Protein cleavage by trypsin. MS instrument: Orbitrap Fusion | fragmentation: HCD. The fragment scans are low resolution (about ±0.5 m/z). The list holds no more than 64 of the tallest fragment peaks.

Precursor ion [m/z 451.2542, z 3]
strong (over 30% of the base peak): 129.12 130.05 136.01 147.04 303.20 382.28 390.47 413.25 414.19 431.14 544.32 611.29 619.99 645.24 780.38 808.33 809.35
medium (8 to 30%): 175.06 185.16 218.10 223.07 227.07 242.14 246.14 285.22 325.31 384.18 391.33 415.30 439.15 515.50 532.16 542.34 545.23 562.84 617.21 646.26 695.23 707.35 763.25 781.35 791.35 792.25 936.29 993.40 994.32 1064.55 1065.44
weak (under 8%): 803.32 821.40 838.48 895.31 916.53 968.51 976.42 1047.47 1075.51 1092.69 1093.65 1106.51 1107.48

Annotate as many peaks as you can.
{"y1 +K": 147.04, "y2 +V": 246.14, "y3 +G": 303.20, "y4 +Q": 431.14, "y5 +I": 544.32, "y6 +Y": 707.35, "y7 +N": 821.40, "y8 +F": 968.51, "y9^2 +R": 562.84, "y10^2 +N": 619.99, "b3 +LNR": 384.18, "b5 +FN": 645.24, "b6 +Y": 808.33, "b9 +IQG": 1106.51, "y1-H2O": 129.12, "y3-H2O": 285.22, "y4-H2O": 413.25, "y9-NH3": 1107.48, "b6-NH3": 791.35, "immonium Y": 136.01, "y5+i": 545.23}

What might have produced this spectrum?
LNRFNYIQGVK 99%